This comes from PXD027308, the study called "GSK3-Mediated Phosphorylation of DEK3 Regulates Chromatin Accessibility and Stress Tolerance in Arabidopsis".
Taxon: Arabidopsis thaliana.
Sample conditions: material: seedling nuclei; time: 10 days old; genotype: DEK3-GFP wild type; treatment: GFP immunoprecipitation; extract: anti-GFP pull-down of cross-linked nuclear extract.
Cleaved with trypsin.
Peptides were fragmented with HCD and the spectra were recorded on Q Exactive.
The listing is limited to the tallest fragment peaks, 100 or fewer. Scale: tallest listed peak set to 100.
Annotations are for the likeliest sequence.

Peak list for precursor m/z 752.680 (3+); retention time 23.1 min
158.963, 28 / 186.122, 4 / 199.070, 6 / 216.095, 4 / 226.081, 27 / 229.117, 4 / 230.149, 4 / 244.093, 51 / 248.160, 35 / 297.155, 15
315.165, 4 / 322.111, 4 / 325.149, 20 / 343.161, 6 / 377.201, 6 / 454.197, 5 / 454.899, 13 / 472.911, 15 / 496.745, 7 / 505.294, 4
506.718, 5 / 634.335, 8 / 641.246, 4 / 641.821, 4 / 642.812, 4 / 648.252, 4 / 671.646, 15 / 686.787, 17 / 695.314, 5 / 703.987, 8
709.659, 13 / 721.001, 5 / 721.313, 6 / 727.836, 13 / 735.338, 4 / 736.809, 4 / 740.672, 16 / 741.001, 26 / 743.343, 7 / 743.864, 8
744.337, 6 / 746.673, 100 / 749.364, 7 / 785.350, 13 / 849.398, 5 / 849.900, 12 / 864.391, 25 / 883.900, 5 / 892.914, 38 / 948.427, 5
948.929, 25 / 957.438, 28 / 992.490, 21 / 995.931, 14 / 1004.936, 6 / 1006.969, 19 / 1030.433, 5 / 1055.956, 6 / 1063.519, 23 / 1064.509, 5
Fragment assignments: y2 +TK 248.160, y3 +E 377.201, y4 +K 505.294, y5 +E 634.335, y6 +D 749.364, y7 +D 864.391, y8 +K 992.490, y8++ 496.745, y9 +A 1063.519, y12++ +NNY 727.836, y13++ +D 785.350, y14++ +K 849.398, y15++ +S 892.914, y16++ +E 957.438, y17++ +V 1006.969, y17+++ 671.646, y18+++ +N 709.659, b2 +EN 244.093, b3 +V 343.161, b9 1030.433, b17++ 1004.936, y2-H2O 230.149, y15-H2O++ 883.900, y16-H2O++ 948.427, y16-NH3++ 948.929, b2-H2O 226.081, b3-H2O 325.149, b4-H2O 454.197, b9-H2O++ 506.718, b17-H2O++ 995.931, a2 216.095, a3 315.165, precursor-H2O+++ 746.673, internal VE 229.117
Sequence: ENVESKDNNYAKDDEKETK
Certainty: firm, 99%
Modified residues: none | Chemical formula: C92H146N26O40 | Monoisotopic mass: 2255.0190 Da | Cleavages seen: 16 of 18 | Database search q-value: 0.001 | Measured neutral mass: 2255.018 Da | Residues whose order the peaks leave open: T18-K19